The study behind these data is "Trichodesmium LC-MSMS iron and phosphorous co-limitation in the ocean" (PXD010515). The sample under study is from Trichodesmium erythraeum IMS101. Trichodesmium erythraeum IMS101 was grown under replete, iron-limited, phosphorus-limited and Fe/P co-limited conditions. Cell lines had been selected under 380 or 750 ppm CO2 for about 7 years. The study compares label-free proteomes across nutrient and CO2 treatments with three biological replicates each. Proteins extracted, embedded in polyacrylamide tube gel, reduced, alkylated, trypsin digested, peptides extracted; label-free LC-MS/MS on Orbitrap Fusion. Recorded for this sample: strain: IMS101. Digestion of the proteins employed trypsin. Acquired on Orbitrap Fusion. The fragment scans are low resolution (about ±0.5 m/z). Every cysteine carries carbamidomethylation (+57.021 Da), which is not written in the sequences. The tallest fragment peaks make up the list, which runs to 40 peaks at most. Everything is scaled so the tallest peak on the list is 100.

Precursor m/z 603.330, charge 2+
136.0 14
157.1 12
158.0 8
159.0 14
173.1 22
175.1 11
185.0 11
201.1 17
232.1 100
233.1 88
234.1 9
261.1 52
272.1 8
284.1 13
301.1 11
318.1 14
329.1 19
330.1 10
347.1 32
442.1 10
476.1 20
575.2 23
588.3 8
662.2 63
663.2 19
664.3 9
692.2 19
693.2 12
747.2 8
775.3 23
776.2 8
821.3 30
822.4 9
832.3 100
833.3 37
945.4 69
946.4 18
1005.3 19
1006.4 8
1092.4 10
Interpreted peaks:
175.1  y1
232.1  y2
347.1  y3
476.1  y4
575.2  y5
662.2  y6
775.3  y7
832.3  y8
945.4  y9
1092.4  y10
261.1  b2
157.1  y1-H2O
329.1  y3-H2O
663.2  y6 iso1
776.2  y7 iso1
833.3  y8 iso1
946.4  y9 iso1
Best match: LFLGISVEN[+0.9840]GR (0.98)
Modifications: deamidation on N9
Elemental formula: C54H88N14O17
Bond coverage: 10 of 10
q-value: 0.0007
Protein: Sulfite reductase [ferredoxin] (Tery_3544, Q10YP3)
Location: 373-383
Neutral mass: 1204.645 Da